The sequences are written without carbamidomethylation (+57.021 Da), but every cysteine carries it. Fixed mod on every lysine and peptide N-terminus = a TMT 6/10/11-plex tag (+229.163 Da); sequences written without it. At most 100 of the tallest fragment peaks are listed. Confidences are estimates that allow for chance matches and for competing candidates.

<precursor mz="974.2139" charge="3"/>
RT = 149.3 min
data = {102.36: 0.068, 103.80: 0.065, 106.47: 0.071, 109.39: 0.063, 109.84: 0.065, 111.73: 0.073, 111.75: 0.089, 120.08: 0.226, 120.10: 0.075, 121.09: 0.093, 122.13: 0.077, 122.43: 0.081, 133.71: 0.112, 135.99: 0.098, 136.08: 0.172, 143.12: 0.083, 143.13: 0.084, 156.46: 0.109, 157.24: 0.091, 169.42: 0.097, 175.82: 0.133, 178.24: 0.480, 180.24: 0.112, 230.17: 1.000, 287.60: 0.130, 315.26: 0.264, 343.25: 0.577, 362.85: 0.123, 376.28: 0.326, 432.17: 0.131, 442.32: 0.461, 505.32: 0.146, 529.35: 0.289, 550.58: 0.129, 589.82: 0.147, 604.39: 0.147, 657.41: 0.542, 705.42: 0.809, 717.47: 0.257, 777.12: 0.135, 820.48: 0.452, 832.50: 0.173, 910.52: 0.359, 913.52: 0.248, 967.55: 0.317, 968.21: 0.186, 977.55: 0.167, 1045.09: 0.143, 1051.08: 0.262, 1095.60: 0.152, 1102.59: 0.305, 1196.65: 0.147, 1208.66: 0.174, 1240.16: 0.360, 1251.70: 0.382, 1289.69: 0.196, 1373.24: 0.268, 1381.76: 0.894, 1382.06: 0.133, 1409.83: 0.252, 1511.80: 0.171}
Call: LVSQYFQTVTDYGKDLVEK [99%]
Formula: C126[13C]12H217N26[15N]3O39 | Monoisotopic mass: 2919.6202 Da | Precursor error: -0.1 ppm | Share of listed intensity explained: 64% | Backbone bonds with an ion: 14 of 18 | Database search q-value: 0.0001 | Protein's organism: Felis catus | Neutral mass: 2919.620 Da | Order taken from the database: V9-D11, Y12-K14
Peak identities:
m/z 376.28: y1
m/z 505.32: y2
m/z 604.39: y3
m/z 717.47: y4
m/z 832.50: y5
m/z 1409.83: y8
m/z 705.42: y8(2+)
m/z 913.52: y12(2+)
m/z 977.55: y13(2+)
m/z 1051.08: y14(2+)
m/z 1240.16: y17(2+)
m/z 1289.69: y18(2+)
m/z 343.25: b1
m/z 442.32: b2
m/z 529.35: b3
m/z 657.41: b4
m/z 820.48: b5
m/z 967.55: b6
m/z 1095.60: b7
m/z 1196.65: b8
m/z 1511.80: b11
m/z 1045.09: b14(2+)
m/z 1102.59: b15(2+)
m/z 1208.66: b17(2+)
m/z 315.26: a1
m/z 968.21: parent-H2O(3+)
m/z 120.08: imm. F
m/z 136.08: imm. Y
m/z 230.17: cleaved tag

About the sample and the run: The sample originates from Felis catus. Sample details: material: kidney medulla. Cleavage enzyme: trypsin. Spectrometer: Orbitrap Fusion Lumos.